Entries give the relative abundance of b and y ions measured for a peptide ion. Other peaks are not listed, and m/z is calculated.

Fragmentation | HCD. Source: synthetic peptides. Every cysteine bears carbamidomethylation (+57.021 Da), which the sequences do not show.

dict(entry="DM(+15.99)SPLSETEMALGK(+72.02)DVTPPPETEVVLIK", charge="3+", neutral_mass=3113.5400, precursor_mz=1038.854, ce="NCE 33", ms2=[(147.113, 0.19, "y1"), (260.197, 0.06, "y2"), (263.070, 0.10, "b2"), (514.305, 0.08, "y9 2+"), (562.832, 0.51, "y10 2+"), (611.358, 0.50, "y11 2+"), (700.460, 0.07, "y6"), (1027.603, 0.22, "y9"), (1124.656, 0.26, "y10"), (1208.481, 0.08, "b11"), (1221.709, 1.00, "y11"), (1322.757, 0.24, "y12")])

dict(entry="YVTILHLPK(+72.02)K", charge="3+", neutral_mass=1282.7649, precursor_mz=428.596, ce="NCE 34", ms2=[(147.113, 0.06, "y1"), (263.139, 0.05, "b2"), (347.229, 0.16, "y2"), (347.716, 0.22, "y5 2+"), (364.187, 0.01, "b3"), (404.258, 0.10, "y6 2+"), (444.282, 1.00, "y3"), (460.800, 0.02, "y7 2+"), (477.271, 0.01, "b4"), (511.324, 0.06, "y8 2+"), (557.366, 0.31, "y4"), (560.858, 0.01, "y9 2+"), (694.425, 0.14, "y5"), (807.509, 0.12, "y6"), (920.593, 0.02, "y7"), (1021.640, 0.01, "y8")])

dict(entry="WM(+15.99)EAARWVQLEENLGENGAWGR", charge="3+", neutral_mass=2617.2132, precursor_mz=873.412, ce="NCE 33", ms2=[(175.119, 0.55, "y1"), (334.122, 0.40, "b2"), (463.165, 0.22, "b3"), (534.202, 0.12, "b4"), (789.364, 0.04, "y7"), (929.448, 0.14, "y16 2+"), (1043.017, 1.00, "y18 2+"), (1078.535, 0.60, "y19 2+"), (1143.057, 0.86, "y20 2+"), (1216.574, 0.11, "y21 2+")])

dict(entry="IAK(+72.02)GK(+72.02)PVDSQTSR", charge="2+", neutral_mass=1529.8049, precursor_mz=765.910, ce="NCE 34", ms2=[(175.119, 0.05, "y1"), (185.128, 0.03, "b2"), (262.151, 0.01, "y2"), (363.199, 0.02, "y3"), (385.245, 0.16, "b3"), (442.266, 0.05, "b4"), (445.222, 0.01, "y8 2+"), (491.257, 0.01, "y4"), (545.280, 0.02, "y9 2+"), (578.289, 0.15, "y5"), (642.382, 0.03, "b5"), (673.849, 0.02, "y11 2+"), (693.316, 0.08, "y6"), (792.385, 0.03, "y7"), (889.437, 1.00, "y8"), (1089.553, 0.06, "y9"), (1146.575, 0.35, "y10"), (1346.691, 0.05, "y11"), (1417.728, 0.01, "y12")])

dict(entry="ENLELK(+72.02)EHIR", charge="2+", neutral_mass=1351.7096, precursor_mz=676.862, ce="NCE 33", ms2=[(175.119, 0.67, "y1"), (244.093, 0.61, "b2"), (288.203, 0.25, "y2"), (357.177, 0.18, "b3"), (377.714, 0.04, "y5 2+"), (400.213, 0.07, "b6 2+"), (425.262, 0.38, "y3"), (434.256, 0.11, "y6 2+"), (498.777, 0.04, "y7 2+"), (554.305, 0.48, "y4"), (555.319, 0.20, "y8 2+"), (599.304, 0.06, "b5"), (612.341, 0.06, "y9 2+"), (754.421, 0.93, "y5"), (867.505, 1.00, "y6"), (996.547, 0.98, "y7"), (1109.631, 0.33, "y8")])